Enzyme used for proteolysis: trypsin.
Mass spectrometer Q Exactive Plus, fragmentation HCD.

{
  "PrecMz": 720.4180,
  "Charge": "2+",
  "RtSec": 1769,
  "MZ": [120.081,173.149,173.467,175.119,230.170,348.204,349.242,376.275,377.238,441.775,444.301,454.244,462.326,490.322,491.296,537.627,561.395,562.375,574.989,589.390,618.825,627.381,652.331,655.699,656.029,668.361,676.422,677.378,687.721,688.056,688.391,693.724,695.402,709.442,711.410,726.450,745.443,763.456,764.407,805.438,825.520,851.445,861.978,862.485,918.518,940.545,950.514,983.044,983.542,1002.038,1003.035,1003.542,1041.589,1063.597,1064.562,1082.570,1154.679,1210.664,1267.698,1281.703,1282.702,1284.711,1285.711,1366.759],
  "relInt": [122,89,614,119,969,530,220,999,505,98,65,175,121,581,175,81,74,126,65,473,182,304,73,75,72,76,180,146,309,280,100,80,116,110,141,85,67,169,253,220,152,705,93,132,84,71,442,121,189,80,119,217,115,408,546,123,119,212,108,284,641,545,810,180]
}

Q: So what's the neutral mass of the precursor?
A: By the relation M = (m/z − 1.00728) × 2, M is 1438.821 Da.

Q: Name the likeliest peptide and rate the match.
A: [+229.1629]-FLVSSWDK[+229.1629] (99%)

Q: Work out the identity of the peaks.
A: 120.081: imm(F), 230.170: whole tag, 349.242: a1, 376.275: y1, 377.238: b1, 462.326: a2, 490.322: b2, 561.395: a3, 589.390: b3, 676.422: b4, 677.378: y3, 711.410: precursor-H2O^2, 745.443: b5-H2O, 763.456: b5, 764.407: y4, 851.445: y5, 950.514: y6, 1063.597: y7, 1064.562: b7

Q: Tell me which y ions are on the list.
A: y1, y3, y4, y5, y6 and y7.

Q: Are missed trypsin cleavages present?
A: No.

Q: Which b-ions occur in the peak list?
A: b1, b2, b3, b4, b5 and b7.

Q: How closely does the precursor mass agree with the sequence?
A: That is an error of -0.8 ppm, since the calculated m/z is 720.4186.